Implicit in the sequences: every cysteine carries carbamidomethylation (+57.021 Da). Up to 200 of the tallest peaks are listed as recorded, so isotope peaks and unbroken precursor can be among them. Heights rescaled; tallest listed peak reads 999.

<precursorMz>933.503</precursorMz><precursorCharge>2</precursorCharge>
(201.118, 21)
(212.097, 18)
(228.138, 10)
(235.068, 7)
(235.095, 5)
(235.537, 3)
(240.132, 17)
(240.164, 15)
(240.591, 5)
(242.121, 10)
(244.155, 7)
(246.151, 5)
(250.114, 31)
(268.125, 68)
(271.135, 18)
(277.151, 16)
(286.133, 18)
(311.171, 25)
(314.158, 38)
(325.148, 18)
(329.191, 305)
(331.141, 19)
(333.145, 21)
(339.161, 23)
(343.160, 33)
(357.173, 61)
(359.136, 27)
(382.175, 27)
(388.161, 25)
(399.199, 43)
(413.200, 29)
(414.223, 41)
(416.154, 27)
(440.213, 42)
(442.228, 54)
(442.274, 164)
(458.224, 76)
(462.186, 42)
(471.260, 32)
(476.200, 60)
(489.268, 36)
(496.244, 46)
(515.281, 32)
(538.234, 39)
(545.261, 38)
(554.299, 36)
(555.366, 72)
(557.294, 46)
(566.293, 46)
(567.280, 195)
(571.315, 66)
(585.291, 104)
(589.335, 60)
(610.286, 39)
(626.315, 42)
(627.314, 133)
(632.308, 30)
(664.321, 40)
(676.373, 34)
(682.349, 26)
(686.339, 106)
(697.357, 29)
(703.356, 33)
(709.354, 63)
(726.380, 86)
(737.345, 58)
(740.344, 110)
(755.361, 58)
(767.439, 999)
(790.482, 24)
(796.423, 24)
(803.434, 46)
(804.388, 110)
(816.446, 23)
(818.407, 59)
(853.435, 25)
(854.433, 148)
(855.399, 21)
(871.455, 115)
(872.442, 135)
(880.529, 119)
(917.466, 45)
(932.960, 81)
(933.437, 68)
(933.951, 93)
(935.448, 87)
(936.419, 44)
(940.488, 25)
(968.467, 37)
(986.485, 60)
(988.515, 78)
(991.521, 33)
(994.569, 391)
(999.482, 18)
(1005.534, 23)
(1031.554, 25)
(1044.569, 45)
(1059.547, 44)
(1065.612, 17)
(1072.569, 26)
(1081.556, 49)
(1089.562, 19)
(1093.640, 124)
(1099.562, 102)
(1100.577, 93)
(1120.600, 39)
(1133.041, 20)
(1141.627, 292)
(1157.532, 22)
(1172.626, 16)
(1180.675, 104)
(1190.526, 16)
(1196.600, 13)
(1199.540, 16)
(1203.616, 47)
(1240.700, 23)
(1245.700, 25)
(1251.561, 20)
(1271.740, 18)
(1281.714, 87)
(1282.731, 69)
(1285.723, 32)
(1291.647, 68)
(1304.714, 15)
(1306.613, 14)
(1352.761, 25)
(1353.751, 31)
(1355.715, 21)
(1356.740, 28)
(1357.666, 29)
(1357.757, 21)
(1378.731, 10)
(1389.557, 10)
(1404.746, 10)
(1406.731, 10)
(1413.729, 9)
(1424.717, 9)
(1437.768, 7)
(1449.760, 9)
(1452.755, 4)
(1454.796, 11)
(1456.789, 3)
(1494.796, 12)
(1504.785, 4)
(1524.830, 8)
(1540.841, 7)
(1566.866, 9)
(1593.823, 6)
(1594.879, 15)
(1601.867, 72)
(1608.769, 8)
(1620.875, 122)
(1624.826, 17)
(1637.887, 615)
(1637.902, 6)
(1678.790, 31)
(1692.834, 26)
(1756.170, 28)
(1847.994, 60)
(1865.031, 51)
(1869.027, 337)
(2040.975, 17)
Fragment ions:
y7+ 767.44
y16+ 1637.89
y9+ 994.57
y3+ 329.19
b6-H2O+ 567.28
y4+ 442.27
b9-H2O+ 854.43
b9+ 872.44
y10+ 1093.64
y16-NH3+ 1620.88
y8+ 880.53
b7+ 686.34
b6+ 585.29
y11+ 1180.68
b11+ 1099.56
y12+ 1281.71
internal-PSTAT 458.22
y5+ 555.37
b10+ 986.49
b8-H2O+ 755.36
b11-H2O+ 1081.56
a6+ 557.29
b5-H2O+ 496.24
internal-NIPD 440.21
internal-PSTATS 545.26
b10-H2O+ 968.47
y9-NH3++ 489.27
b4+ 413.20
y13+ 1352.76
b12+ 1196.60
b14-H2O+ 1406.73
b14+ 1424.72
y15+ 1540.84
Peptide call: DLPSTATSVNIPDLLPGR
How sure: 0.99
Matched intensity: 48% | Backbone bonds with an ion: 14 of 17 | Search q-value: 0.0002 | From protein: Fibronectin (FN1, P02751) | Species: Homo sapiens | Measured neutral mass: 1864.991 Da | Peptide ends: one end was not made by the enzyme | Order not fixed by the main ion series: D1-L2, P16-R18

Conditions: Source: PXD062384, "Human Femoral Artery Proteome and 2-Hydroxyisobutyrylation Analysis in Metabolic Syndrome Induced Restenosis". This one is from Homo sapiens. The digestion used trypsin. Which instrument? timsTOF Pro. Charge deconvolution was applied to those fragments whose charge was readable.